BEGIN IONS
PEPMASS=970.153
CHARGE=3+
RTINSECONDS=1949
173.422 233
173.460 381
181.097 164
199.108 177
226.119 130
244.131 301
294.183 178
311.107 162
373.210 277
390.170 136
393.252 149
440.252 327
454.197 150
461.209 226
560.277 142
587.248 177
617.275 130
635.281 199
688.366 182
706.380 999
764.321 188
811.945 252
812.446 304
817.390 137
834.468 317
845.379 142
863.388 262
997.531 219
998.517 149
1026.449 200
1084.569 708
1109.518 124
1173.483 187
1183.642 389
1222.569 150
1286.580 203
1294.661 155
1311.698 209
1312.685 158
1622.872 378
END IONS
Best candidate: no peptide assigned
Observed mass: 2907.437 Da

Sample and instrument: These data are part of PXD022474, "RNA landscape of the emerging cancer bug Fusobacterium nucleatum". Sample organism: Fusobacterium nucleatum subsp. nucleatum ATCC 23726. Recorded for this sample: strain: ATCC 23726. The peptides come from proteins digested with trypsin. How were the spectra acquired? On Orbitrap Fusion, using HCD.